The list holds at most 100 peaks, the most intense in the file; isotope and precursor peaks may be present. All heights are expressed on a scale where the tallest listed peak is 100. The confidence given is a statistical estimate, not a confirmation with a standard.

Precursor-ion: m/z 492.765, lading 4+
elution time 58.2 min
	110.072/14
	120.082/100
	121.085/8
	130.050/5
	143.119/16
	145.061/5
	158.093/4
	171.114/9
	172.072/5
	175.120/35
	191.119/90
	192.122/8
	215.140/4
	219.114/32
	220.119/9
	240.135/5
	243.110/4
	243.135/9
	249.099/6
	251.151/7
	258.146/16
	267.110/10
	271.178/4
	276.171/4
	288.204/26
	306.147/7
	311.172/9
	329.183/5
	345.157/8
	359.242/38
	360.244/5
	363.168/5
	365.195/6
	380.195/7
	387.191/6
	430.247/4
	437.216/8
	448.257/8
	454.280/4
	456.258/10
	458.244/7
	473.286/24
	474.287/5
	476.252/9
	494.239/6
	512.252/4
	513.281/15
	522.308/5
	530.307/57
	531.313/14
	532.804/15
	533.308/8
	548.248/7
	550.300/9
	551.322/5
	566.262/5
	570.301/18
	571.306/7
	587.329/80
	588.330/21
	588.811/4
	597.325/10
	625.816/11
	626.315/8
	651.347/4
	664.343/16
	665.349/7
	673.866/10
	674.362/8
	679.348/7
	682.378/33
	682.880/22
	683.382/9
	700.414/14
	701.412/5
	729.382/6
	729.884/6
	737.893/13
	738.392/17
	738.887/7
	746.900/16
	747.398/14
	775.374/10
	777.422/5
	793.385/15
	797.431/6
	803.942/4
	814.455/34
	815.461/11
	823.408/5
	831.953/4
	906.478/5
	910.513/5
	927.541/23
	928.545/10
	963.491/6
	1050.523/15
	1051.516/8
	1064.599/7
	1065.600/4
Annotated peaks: [(175.120, "y1"), (288.204, "y2"), (359.242, "y3"), (473.286, "y4"), (530.307, "y5"), (587.329, "y6"), (700.414, "y7"), (814.455, "y8"), (927.541, "y9"), (1064.599, "y10"), (532.804, "y10 2+"), (597.325, "y11 2+"), (682.378, "y13 2+"), (746.900, "y14 2+"), (831.953, "y16 2+"), (219.114, "b2"), (306.147, "b3"), (363.168, "b4"), (476.252, "b5"), (158.093, "y1-NH3"), (271.178, "y2-NH3"), (456.258, "y4-NH3"), (513.281, "y5-NH3"), (570.301, "y6-NH3"), (797.431, "y8-NH3"), (910.513, "y9-NH3"), (588.811, "y11-NH3 2+"), (673.866, "y13-NH3 2+"), (737.893, "y14-H2O 2+"), (738.392, "y14-NH3 2+"), (345.157, "b4-H2O"), (458.244, "b5-H2O"), (512.252, "b10-H2O 2+"), (625.816, "b12-H2O 2+"), (191.119, "a2"), (448.257, "a5"), (143.119, "internal GL-CO"), (145.061, "internal SG"), (171.114, "internal GL"), (172.072, "internal GN"), (215.140, "internal LE-CO"), (240.135, "internal SGL-H2O"), (243.110, "internal GNA"), (243.135, "internal LE"), (249.099, "internal EH-H2O"), (251.151, "internal HL"), (258.146, "internal SGL"), (267.110, "internal EH"), (365.195, "internal HLN"), (380.195, "internal LEH"), (387.191, "internal SGLE"), (437.216, "internal GLEH"), (494.239, "internal EHLN"), (110.072, "imm H"), (120.082, "imm F"), (121.085, "imm F isotope"), (192.122, "a2 isotope"), (220.119, "b2 isotope"), (360.244, "y3 isotope"), (474.287, "y4 isotope"), (531.313, "y5 isotope"), (533.308, "y10 2+ isotope"), (571.306, "y6-NH3 isotope"), (588.330, "y6 isotope"), (626.315, "b12-H2O 2+ isotope"), (674.362, "y13-NH3 2+ isotope"), (682.880, "y13 2+ isotope"), (683.382, "y13 2+ 2nd isotope"), (701.412, "y7 isotope"), (738.887, "y14-NH3 2+ isotope"), (747.398, "y14 2+ isotope"), (815.461, "y8 isotope"), (928.545, "y9 isotope"), (1065.600, "y10 isotope")]
Best hit: AFSGLEGLEHLNLGGNAIR
Estimated confidence: 99%
Calculated mass: 1967.0225 Da
Share of listed intensity explained: 86%
Cleavages seen: 16 of 18
Species: Homo sapiens

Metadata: Sample origin: Homo sapiens. Digestion enzyme: trypsin. The fragmentation method was HCD.